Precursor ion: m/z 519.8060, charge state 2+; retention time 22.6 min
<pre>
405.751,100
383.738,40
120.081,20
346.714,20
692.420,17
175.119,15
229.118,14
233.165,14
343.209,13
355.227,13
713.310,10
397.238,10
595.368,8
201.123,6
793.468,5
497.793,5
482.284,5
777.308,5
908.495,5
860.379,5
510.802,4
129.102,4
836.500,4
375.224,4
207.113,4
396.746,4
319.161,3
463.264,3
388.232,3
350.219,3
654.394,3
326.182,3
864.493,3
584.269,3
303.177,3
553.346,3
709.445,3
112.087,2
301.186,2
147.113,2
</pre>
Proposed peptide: LDTPLRPAR (prob. 0.99)
Modified residues: none
Molecular formula: C45H79N15O13
Monoisotopic mass: 1037.5982 Da
Precursor error: -0.7 ppm
Intensity explained: 62%
Backbone bonds with an ion: 5 of 8
Observed mass: 1037.597 Da
Residues the ladder does not order: P4-R6, P7-A8
Fragment annotation: 112.087 (imm R-NH3); 175.119 (y1); 201.123 (a2); 229.118 (b2); 326.182 (y3-NH3); 343.209 (y3); 346.714 (y6-NH3++); 355.227 (y6++); 396.746 (y7-H2O++); 405.751 (y7++); 463.264 (y8++); 482.284 (y4-NH3); 510.802 (precursor-H2O++); 595.368 (y5-NH3); 692.420 (y6-NH3); 709.445 (y6); 836.500 (a8); 864.493 (b8); 908.495 (y8-NH3)

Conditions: How were the ions fragmented? By HCD. Origin: chemical peptide synthesis.